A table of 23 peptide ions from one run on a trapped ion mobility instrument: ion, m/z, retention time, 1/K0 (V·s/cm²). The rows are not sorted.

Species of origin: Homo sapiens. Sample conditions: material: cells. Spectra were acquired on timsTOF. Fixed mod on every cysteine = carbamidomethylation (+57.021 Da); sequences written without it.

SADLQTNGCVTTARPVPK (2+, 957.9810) RT 22.9 min; 1/K0 = 1.144
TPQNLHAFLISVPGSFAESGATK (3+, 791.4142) RT 70.8 min; 1/K0 = 0.962
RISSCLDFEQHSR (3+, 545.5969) RT 21.9 min; 1/K0 = 0.847
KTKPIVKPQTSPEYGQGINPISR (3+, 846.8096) RT 26.0 min; 1/K0 = 0.993
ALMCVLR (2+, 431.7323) RT 39.8 min; 1/K0 = 0.787
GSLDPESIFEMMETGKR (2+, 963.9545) RT 80.0 min; 1/K0 = 1.193
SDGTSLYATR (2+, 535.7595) RT 17.1 min; 1/K0 = 0.886
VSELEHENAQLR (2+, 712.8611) RT 15.9 min; 1/K0 = 1.015
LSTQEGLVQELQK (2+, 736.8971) RT 43.5 min; 1/K0 = 1.014
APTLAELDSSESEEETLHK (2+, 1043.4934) RT 40.2 min; 1/K0 = 1.259
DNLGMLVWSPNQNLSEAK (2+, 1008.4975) RT 72.3 min; 1/K0 = 1.184
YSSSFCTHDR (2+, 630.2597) RT 10.0 min; 1/K0 = 0.933
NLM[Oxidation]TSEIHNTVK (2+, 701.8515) RT 15.0 min; 1/K0 = 1.016
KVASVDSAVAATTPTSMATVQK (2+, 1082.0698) RT 35.9 min; 1/K0 = 1.240
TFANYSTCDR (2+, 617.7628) RT 18.9 min; 1/K0 = 0.920
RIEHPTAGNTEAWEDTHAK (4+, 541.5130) RT 14.2 min; 1/K0 = 0.892
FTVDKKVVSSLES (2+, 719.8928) RT 15.4 min; 1/K0 = 1.021
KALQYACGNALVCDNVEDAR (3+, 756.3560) RT 36.8 min; 1/K0 = 0.942
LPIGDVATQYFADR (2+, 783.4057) RT 65.6 min; 1/K0 = 1.040
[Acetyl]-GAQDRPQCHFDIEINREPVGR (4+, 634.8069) RT 40.2 min; 1/K0 = 0.889
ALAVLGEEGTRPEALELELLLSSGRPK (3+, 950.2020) RT 79.7 min; 1/K0 = 1.204
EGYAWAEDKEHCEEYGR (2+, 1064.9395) RT 23.9 min; 1/K0 = 1.177
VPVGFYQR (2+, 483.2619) RT 31.0 min; 1/K0 = 0.840